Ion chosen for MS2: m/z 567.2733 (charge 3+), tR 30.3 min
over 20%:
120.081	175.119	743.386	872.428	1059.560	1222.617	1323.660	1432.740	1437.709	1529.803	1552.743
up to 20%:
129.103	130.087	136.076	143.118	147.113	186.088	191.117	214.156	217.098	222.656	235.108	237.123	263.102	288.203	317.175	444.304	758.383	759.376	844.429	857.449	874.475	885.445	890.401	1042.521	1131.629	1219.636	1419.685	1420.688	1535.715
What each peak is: immonium F at 120.081; immonium Y at 136.076; y1 at 175.119; internal-GQ at 186.088; y3++ at 222.656; a2 at 235.108; b2 at 263.102; y3 at 444.304; y6-NH3 at 758.383; y7-NH3 at 857.449; y7 at 874.475; y9-NH3 at 1042.521; y9 at 1059.560; y10 at 1222.617; y11 at 1323.660; y12-H2O at 1419.685; y12-NH3 at 1420.688; y12 at 1437.709; y13-NH3 at 1535.715; y13 at 1552.743
Proposed peptide: FDNTYGQVSEDLRR
Confidence: 0.99
Modifications: none
Calculated monoisotopic mass: 1698.7962 Da
Share of listed intensity explained: 64%
Taxon: Mus musculus
Cleavage: one end was not made by the enzyme
Residues whose order the peaks leave open: G6-Q7, V8-D11, L12-R13

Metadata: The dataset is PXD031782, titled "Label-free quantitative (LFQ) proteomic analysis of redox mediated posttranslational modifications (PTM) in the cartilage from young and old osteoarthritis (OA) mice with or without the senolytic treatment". Sample from Mus musculus. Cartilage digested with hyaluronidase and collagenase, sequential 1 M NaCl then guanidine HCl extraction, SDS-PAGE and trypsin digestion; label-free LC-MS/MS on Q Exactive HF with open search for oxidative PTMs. Sample conditions: strain: C57BL/6; material: knee joint cartilage; health: osteoarthritis (anterior cruciate ligament transection). Proteins were subjected to digestion with trypsin. These spectra were measured on Q Exactive HF.